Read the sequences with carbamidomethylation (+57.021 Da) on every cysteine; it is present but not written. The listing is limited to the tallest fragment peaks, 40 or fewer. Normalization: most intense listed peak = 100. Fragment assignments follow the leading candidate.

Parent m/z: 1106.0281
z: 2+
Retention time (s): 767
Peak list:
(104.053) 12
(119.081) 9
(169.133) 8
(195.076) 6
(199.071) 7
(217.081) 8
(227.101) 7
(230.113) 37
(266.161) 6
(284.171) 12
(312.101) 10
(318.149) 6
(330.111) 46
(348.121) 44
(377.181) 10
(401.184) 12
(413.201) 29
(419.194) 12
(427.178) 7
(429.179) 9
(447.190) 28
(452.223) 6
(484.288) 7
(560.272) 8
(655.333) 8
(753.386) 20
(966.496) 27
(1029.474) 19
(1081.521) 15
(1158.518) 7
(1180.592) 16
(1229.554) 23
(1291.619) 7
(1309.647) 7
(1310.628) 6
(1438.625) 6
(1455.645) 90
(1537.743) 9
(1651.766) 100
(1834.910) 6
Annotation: {"y3 +YNR": 452.223, "y8": 1029.474, "y9 +E": 1158.518, "y10 +A": 1229.554, "y12 +PE": 1455.645, "y14 +PV": 1651.766, "b2 +ES": 217.081, "b3 +M": 348.121, "b4 +V": 447.190, "b5 +I": 560.272, "y12-NH3": 1438.625, "b2-H2O": 199.071, "b3-H2O": 330.111, "b4-H2O": 429.179, "a4": 419.194, "int PE": 227.101, "int SMV": 318.149, "int VNY": 377.181, "int PEAE": 427.178, "immonium M": 104.053}
ID: ESMVIPVPEAESNVNYYNR, 0.99
Chemical formula: C96H147N25O33S
Monoisotopic mass: 2210.0314 Da
Cleavages seen: 9 of 18
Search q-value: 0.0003
Precursor neutral mass: 2210.042 Da
Stretches of unproven order: E1-S2, P6-V7, P8-E9, S12-Y16, Y17-R19

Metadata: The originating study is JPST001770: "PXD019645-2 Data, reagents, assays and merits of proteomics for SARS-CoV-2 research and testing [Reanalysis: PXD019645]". The proteins had been digested by trypsin. Instrument: Orbitrap Fusion Lumos.